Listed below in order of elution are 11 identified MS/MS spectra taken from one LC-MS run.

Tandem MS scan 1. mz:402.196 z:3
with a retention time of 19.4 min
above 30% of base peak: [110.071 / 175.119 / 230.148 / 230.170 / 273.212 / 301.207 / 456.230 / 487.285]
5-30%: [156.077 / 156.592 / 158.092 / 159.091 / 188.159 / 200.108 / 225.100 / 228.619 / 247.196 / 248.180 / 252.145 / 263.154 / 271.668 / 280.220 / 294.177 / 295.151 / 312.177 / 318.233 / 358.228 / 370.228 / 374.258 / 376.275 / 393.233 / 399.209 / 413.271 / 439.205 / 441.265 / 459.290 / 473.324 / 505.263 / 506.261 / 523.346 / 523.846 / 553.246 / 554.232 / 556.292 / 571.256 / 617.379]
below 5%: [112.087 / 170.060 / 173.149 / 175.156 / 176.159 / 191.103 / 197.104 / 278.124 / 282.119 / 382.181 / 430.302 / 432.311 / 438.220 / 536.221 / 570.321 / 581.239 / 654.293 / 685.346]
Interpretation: (+229.16)-AWM(+15.99)DGSHR, high, 99%
Elemental formula: C48[13C]4H78N15[15N]O15S | Measured neutral mass: 1203.566 Da | Residues whose order the peaks leave open: none
Identified fragments: 175.119 y1; 312.177 y2; 156.592 y2++; 399.209 y3; 200.108 y3++; 456.230 y4; 228.619 y4++; 571.256 y5; 301.207 b1; 487.285 b2; 158.092 y1-NH3; 295.151 y2-NH3; 382.181 y3-NH3; 191.103 y3-H2O++; 438.220 y4-H2O; 439.205 y4-NH3; 553.246 y5-H2O; 554.232 y5-NH3; 654.293 y6-CH4SO; 570.321 b3-CH4SO; 685.346 b4-CH4SO; 273.212 a1; 459.290 a2; 197.104 internal-SH-CO; 225.100 internal-SH; 282.119 internal-GSH; 110.071 immonium H; 112.087 immonium R-NH3; 159.091 immonium W; 230.170 whole tag

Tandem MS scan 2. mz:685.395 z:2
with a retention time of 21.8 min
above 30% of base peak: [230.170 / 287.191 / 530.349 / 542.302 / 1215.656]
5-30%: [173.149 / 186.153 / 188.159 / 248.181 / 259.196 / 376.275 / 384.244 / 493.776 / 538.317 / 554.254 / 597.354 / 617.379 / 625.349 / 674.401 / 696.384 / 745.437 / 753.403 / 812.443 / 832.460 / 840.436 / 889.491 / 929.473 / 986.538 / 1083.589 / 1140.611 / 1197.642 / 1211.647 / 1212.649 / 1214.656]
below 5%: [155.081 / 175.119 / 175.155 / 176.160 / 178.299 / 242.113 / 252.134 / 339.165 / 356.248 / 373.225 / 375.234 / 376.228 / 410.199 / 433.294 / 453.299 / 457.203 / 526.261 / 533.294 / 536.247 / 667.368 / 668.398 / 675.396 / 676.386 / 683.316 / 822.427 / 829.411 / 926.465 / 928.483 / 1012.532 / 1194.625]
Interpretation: (+229.16)-GPPGSAGSPGK(+229.16), high, 99%
Elemental formula: C54[13C]8H102N14[15N]2O18 | Measured neutral mass: 1368.775 Da | Residues whose order the peaks leave open: none
Identified fragments: 376.275 y1; 433.294 y2; 530.349 y3; 617.379 y4; 674.401 y5; 745.437 y6; 373.225 y6++; 832.460 y7; 889.491 y8; 986.538 y9; 493.776 y9++; 1083.589 y10; 542.302 y10++; 287.191 b1; 384.244 b2; 538.317 b4; 625.349 b5; 696.384 b6; 753.403 b7; 840.436 b8; 533.294 y10-H2O++; 822.427 b8-H2O; 259.196 a1; 356.248 a2; 453.299 a3; 597.354 a5; 812.443 a8; 676.386 precursor-H2O++; 155.081 internal-PG; 242.113 internal-PGS; 252.134 internal-PPG; 339.165 internal-PPGS; 410.199 internal-PPGSA; 457.203 internal-PGSAGS; 230.170 whole tag

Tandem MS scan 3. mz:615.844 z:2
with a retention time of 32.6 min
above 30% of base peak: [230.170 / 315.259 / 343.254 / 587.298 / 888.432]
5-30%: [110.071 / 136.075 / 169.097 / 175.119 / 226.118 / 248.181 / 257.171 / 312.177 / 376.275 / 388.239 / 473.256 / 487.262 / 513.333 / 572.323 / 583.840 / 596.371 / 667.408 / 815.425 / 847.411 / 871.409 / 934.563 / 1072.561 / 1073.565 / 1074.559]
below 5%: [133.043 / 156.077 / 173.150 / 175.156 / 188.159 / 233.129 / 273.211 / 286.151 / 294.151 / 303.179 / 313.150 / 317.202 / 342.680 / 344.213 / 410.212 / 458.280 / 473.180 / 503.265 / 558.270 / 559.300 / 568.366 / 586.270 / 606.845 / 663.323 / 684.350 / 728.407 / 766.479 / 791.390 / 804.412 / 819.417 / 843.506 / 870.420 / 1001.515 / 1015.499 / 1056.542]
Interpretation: (+229.16)-IPQSC(+57.02)IQR, high, 99%
Elemental formula: C49[13C]4H92N15[15N]O15S | Measured neutral mass: 1229.673 Da | Residues whose order the peaks leave open: S4-C5
Identified fragments: 175.119 y1; 303.179 y2; 663.323 y5; 791.390 y6; 888.432 y7; 343.254 b1; 568.366 b3; 815.425 b5; 286.151 y2-NH3; 870.420 y7-H2O; 871.409 y7-NH3; 315.259 a1; 606.845 precursor-H2O++; 313.150 internal-PQS; 473.180 internal-PQSC(+57.02); 133.043 immonium C(cam); 230.170 whole tag

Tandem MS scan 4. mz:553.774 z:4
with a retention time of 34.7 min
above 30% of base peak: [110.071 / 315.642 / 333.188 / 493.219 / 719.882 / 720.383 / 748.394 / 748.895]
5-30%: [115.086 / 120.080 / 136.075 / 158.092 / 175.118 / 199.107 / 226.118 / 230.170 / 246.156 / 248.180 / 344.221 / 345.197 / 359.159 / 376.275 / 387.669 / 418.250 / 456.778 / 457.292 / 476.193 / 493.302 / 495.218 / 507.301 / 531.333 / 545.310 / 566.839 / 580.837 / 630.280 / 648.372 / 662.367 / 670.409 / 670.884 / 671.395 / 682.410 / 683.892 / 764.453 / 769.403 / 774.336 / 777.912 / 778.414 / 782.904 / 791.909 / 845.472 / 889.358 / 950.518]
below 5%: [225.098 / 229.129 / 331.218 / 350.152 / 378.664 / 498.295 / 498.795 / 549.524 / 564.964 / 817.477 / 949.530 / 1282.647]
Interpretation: (+229.16)-TSLRPQTFYDGSHC(+57.02)SAR, high, 99%
Elemental formula: C91[13C]4H147N28[15N]O30S | Measured neutral mass: 2211.067 Da | Residues whose order the peaks leave open: P5-Q6
Identified fragments: 175.118 y1; 246.156 y2; 333.188 y3; 493.219 y4; 630.280 y5; 315.642 y5++; 359.159 y6++; 774.336 y7; 387.669 y7++; 889.358 y8; 331.218 b1; 418.250 b2; 531.333 b3; 344.221 b4++; 456.778 b6++; 507.301 b7++; 580.837 b8++; 662.367 b9++; 719.882 b10++; 748.394 b11++; 791.909 b12++; 158.092 y1-NH3; 229.129 y2-NH3; 476.193 y4-NH3; 350.152 y6-H2O++; 378.664 y7-H2O++; 670.409 b4-NH3; 498.295 b7-H2O++; 782.904 b12-H2O++; 549.524 precursor-NH3++++; 225.098 internal-SH; 226.118 internal-PQ; 110.071 immonium H; 120.080 immonium F; 136.075 immonium Y; 230.170 whole tag; 498.795 b7-H2O++ isotope; 720.383 b10++ isotope; 748.895 b11++ isotope

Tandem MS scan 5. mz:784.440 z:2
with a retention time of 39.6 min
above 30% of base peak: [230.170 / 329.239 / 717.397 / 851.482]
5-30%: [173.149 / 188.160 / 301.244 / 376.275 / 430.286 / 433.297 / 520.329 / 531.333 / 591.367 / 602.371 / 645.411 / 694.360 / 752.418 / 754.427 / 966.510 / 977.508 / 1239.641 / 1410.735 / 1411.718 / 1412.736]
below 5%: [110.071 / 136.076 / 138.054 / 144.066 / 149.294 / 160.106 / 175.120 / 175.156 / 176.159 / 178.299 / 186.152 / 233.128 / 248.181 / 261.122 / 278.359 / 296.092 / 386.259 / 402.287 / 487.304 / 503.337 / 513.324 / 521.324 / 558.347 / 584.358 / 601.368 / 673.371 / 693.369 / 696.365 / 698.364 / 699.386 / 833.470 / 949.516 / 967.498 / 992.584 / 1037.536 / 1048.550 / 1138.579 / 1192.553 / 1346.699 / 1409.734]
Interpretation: (+229.16)-VTTADPYASGK(+229.16), high, 99%
Elemental formula: C64[13C]8H116N14[15N]2O22 | Measured neutral mass: 1566.865 Da | Residues whose order the peaks leave open: none
Identified fragments: 376.275 y1; 433.297 y2; 520.329 y3; 591.367 y4; 754.427 y5; 851.482 y6; 966.510 y7; 1037.536 y8; 1239.641 y10; 329.239 b1; 430.286 b2; 531.333 b3; 602.371 b4; 717.397 b5; 977.508 b7; 1048.550 b8; 833.470 y6-H2O; 513.324 b3-H2O; 584.358 b4-H2O; 699.386 b5-H2O; 301.244 a1; 402.287 a2; 503.337 a3; 949.516 a7; 233.128 internal-PY-CO; 261.122 internal-PY; 136.076 immonium Y; 230.170 whole tag

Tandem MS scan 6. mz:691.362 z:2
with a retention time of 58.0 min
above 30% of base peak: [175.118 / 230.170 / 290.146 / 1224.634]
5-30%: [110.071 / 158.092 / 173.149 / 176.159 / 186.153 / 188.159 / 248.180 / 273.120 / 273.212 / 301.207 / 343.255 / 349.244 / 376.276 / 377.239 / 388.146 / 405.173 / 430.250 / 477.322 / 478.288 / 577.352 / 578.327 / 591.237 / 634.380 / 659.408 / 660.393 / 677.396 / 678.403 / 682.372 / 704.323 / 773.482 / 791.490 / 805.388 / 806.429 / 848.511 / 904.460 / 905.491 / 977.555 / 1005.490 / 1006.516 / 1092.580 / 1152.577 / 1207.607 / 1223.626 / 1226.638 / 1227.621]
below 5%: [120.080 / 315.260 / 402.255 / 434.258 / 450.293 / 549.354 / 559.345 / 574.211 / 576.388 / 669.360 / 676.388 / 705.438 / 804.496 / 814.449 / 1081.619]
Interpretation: (+229.16)-FTVTIGEDDR, high, 99%
Elemental formula: C57[13C]4H97N14[15N]O21 | Measured neutral mass: 1380.709 Da | Residues whose order the peaks leave open: none
Identified fragments: 175.118 y1; 290.146 y2; 405.173 y3; 591.237 y5; 704.323 y6; 1005.490 y9; 377.239 b1; 478.288 b2; 577.352 b3; 678.403 b4; 791.490 b5; 848.511 b6; 977.555 b7; 1092.580 b8; 1207.607 b9; 158.092 y1-NH3; 273.120 y2-NH3; 388.146 y3-NH3; 574.211 y5-NH3; 559.345 b3-H2O; 660.393 b4-H2O; 773.482 b5-H2O; 349.244 a1; 450.293 a2; 120.080 immonium F; 230.170 whole tag

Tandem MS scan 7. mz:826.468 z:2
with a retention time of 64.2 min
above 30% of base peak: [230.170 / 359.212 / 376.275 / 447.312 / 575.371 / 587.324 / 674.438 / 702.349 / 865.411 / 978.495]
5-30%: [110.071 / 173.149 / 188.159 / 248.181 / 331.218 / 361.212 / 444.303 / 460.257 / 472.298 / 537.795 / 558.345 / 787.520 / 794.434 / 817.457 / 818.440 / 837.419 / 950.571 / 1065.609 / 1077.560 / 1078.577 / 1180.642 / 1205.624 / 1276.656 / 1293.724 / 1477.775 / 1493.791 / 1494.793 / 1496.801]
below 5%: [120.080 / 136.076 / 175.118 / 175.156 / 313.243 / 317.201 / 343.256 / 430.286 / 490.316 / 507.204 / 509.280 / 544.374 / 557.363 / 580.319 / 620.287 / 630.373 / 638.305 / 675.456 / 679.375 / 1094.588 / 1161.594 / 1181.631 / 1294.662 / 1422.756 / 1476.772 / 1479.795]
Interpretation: (+229.16)-EIDDYIVQAK(+229.16), high, 99%
Elemental formula: C69[13C]8H124N14[15N]2O23 | Measured neutral mass: 1650.921 Da | Residues whose order the peaks leave open: none
Identified fragments: 376.275 y1; 447.312 y2; 575.371 y3; 674.438 y4; 787.520 y5; 1065.609 y7; 1180.642 y8; 1293.724 y9; 359.212 b1; 472.298 b2; 587.324 b3; 702.349 b4; 865.411 b5; 978.495 b6; 1077.560 b7; 1205.624 b8; 1276.656 b9; 430.286 y2-NH3; 557.363 y3-H2O; 558.345 y3-NH3; 331.218 a1; 444.303 a2; 837.419 a5; 817.457 precursor-H2O++; 507.204 internal-IDDY; 136.076 immonium Y; 230.170 whole tag

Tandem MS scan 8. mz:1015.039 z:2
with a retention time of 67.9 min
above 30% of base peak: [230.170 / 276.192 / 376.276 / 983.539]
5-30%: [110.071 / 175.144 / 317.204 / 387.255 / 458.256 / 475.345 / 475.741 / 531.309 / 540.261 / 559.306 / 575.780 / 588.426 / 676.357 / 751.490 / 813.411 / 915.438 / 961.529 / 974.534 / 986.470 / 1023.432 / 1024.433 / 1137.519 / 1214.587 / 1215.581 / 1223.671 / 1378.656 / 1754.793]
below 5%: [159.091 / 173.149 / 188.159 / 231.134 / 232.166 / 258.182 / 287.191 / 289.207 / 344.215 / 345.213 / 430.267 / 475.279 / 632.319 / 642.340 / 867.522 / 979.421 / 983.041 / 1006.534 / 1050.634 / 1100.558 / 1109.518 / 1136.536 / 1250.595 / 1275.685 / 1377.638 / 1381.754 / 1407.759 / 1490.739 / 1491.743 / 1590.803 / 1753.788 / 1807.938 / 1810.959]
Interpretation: (+229.16)-GGNTM(+15.99)TGDAIDYLVK(+229.16), high, 99%
Elemental formula: C82[13C]8H147N19[15N]2O29S | Measured neutral mass: 2028.063 Da | Residues whose order the peaks leave open: M5-D8, A9-D11
Identified fragments: 376.276 y1; 475.345 y2; 588.426 y3; 751.490 y4; 1050.634 y7; 287.191 b1; 344.215 b2; 458.256 b3; 559.306 b4; 979.421 b8; 642.340 b5-CH4SO; 915.438 b8-CH4SO; 986.470 b9-CH4SO; 1214.587 b11-CH4SO; 1377.638 b12-CH4SO; 1490.739 b13-CH4SO; 430.267 a3; 531.309 a4; 983.041 precursor-CH4SO++; 1006.534 precursor-NH3++; 230.170 whole tag; 1215.581 b11-CH4SO isotope; 1491.743 b13-CH4SO isotope

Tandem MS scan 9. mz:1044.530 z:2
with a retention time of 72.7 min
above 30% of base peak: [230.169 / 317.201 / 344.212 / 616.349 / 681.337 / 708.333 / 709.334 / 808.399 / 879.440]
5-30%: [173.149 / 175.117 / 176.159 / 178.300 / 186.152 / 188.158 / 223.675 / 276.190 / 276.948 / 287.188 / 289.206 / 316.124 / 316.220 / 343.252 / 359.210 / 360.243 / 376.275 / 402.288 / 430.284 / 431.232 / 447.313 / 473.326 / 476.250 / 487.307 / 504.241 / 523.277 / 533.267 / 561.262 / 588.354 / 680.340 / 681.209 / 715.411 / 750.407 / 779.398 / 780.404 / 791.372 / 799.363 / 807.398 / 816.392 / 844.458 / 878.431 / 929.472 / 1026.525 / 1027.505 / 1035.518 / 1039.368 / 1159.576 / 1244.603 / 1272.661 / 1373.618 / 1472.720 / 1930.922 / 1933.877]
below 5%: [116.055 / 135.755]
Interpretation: (+229.16)-SLGEVEWELPGSGSQQR, high, 99%
Elemental formula: C87[13C]4H143N24[15N]O31 | Measured neutral mass: 2087.045 Da | Residues whose order the peaks leave open: W7-E8, P10-S14
Identified fragments: 175.117 y1; 431.232 y3; 816.392 y8; 929.472 y9; 1244.603 y11; 1373.618 y12; 1472.720 y13; 317.201 b1; 430.284 b2; 487.307 b3; 616.349 b4; 715.411 b5; 844.458 b6; 1159.576 b8; 1272.661 b9; 799.363 y8-NH3; 289.206 a1; 402.288 a2; 588.354 a4; 1035.518 precursor-H2O++; 230.169 whole tag

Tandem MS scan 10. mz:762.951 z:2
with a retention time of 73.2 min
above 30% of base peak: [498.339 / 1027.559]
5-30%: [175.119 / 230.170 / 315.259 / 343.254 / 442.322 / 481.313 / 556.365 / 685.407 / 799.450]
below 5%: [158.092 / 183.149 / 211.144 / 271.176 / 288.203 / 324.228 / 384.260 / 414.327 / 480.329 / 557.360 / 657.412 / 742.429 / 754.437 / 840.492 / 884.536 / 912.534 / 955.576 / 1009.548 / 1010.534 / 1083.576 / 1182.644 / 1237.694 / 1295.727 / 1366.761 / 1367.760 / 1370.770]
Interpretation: (+229.16)-IVNEGGIDPLLR, high, 99%
Elemental formula: C65[13C]4H118N17[15N]O20 | Measured neutral mass: 1523.887 Da | Residues whose order the peaks leave open: P9-L10
Identified fragments: 175.119 y1; 288.203 y2; 498.339 y4; 840.492 y8; 1083.576 y10; 1182.644 y11; 343.254 b1; 442.322 b2; 556.365 b3; 685.407 b4; 742.429 b5; 799.450 b6; 912.534 b7; 1027.559 b8; 1237.694 b10; 158.092 y1-NH3; 271.176 y2-NH3; 384.260 y3-NH3; 480.329 y4-H2O; 481.313 y4-NH3; 1009.548 b8-H2O; 1010.534 b8-NH3; 315.259 a1; 414.327 a2; 657.412 a4; 884.536 a7; 754.437 precursor-NH3++; 183.149 internal-PL-CO; 211.144 internal-PL; 324.228 internal-PLL; 230.170 whole tag

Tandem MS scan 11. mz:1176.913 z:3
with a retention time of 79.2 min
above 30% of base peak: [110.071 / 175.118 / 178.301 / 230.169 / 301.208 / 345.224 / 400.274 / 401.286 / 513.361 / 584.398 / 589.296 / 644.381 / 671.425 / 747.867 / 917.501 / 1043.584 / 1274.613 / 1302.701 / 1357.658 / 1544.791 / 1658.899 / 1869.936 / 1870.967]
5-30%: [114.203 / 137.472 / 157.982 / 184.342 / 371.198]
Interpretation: (+229.16)-AVLASMDNENM(+15.99)HTPDIGGQGTTSQAIQDIIR, fairly high, 90%
Elemental formula: C143[13C]4H243N42[15N]O53S2 | Measured neutral mass: 3527.717 Da | Residues whose order the peaks leave open: M6-D7, N8-N10, M11-T13, P14-I16, G17-Q19, G20-T22, S23-I26, Q27-D28
Identified fragments: 175.118 y1; 401.286 y3; 644.381 y5; 1043.584 y9; 1302.701 y12; 1544.791 y15; 1869.936 y18; 301.208 b1; 400.274 b2; 513.361 b3; 584.398 b4; 671.425 b5; 917.501 b7; 1274.613 b10; 1357.658 b11-CH4SO; 110.071 immonium H; 230.169 whole tag

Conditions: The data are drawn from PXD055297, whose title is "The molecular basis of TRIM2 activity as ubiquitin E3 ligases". The study covers Homo sapiens and Mus musculus. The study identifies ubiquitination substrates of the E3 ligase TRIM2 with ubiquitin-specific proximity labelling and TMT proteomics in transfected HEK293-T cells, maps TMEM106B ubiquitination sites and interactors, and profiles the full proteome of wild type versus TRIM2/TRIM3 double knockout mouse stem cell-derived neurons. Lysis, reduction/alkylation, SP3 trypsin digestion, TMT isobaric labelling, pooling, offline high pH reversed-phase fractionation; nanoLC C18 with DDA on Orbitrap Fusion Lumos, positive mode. Experimental condition: method: TMT isobaric labelling, high pH reversed-phase fractionation, nanoLC-MS/MS DDA; fraction: fraction 11. Proteins were cut into peptides with trypsin. Method used for fragmentation: HCD.